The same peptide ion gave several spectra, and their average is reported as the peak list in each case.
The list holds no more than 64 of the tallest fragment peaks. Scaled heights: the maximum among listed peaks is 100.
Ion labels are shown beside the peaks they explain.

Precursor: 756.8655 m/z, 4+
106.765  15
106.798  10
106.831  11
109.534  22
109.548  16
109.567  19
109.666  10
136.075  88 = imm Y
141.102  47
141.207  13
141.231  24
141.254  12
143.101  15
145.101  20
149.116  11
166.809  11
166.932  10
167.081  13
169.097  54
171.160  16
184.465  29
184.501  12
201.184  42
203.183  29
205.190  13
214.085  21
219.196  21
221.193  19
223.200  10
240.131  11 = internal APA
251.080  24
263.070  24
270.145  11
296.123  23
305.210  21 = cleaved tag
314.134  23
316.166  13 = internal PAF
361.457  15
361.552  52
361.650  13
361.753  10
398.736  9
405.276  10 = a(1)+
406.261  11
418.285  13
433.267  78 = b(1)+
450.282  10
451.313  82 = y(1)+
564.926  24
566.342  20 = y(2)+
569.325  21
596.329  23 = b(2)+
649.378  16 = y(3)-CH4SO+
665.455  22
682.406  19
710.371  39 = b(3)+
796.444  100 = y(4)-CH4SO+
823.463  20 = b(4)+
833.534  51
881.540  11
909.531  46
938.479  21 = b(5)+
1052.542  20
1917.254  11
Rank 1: [+304.2054]-QYNLDNM[+15.9949]MDGFYIAPAFM[+15.9949]DK[+304.2054] (0.40); else [+304.2054]-QYNLDNMM[+15.9949]DGFYIAPAFM[+15.9949]DK[+304.2054] (0.40); else [+304.2054]-QYNLDNM[+15.9949]M[+15.9949]DGFYIAPAFMDK[+304.2054] (0.10)
Protein match: Ribulose bisphosphate carboxylase/oxygenase activase, chloroplastic (RCA, P10896)
Residues: 121-140

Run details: Sampled organism(s): Arabidopsis thaliana. Fragmentation was carried out by HCD.